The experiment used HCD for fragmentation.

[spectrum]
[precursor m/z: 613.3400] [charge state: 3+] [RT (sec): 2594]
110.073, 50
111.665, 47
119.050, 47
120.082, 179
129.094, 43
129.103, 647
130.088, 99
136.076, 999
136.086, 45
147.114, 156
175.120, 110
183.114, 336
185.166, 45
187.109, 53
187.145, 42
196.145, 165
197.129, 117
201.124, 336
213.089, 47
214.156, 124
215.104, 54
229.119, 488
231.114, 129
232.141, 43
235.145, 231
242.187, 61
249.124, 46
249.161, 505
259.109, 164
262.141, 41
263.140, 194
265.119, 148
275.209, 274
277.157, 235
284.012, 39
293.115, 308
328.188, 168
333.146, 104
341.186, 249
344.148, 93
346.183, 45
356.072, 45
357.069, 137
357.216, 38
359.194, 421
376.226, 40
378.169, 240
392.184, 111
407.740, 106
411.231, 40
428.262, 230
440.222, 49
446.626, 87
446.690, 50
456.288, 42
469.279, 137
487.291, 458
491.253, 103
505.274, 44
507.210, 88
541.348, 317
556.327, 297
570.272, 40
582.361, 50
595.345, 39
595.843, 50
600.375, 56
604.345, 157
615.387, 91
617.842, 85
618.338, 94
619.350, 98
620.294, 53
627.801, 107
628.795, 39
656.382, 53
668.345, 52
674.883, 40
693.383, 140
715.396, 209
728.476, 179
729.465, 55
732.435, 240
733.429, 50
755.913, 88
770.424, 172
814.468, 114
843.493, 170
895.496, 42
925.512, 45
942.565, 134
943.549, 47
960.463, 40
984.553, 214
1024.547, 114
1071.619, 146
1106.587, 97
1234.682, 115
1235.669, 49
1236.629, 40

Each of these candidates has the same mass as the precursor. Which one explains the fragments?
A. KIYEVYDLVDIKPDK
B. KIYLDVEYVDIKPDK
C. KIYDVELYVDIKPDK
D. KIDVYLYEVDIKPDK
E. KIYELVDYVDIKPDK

Which one? D, KIDVYLYEVDIKPDK.

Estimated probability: 0.99
Annotation:
* 136.08 = imm(Y)
* 129.10 = y1-H2O
* 487.29 = y4
* 359.19 = y3
* 341.19 = y3-H2O
* 378.17 = internal DVY
* 732.44 = b6
* 235.15 = y4-H2O(2+)
* 715.40 = y6
* 328.19 = internal IDV
* 147.11 = y1
* 469.28 = y4-H2O
* 814.47 = y7
* 1024.55 = b8
* 392.18 = internal YEV
* 407.74 = y7(2+)
* 491.25 = internal IDVY
* 130.09 = y1-NH3
* 619.35 = b5
* 1106.59 = y9
* 344.15 = internal EVD
* 507.21 = internal YEVD
* 242.19 = b2
* 600.38 = y5
* 582.36 = y5-H2O
* 440.22 = internal YLY
* 925.51 = y8-H2O
* 456.29 = b4
* 895.50 = b7
* 262.14 = y2
* 376.23 = internal VYL
* 357.22 = b3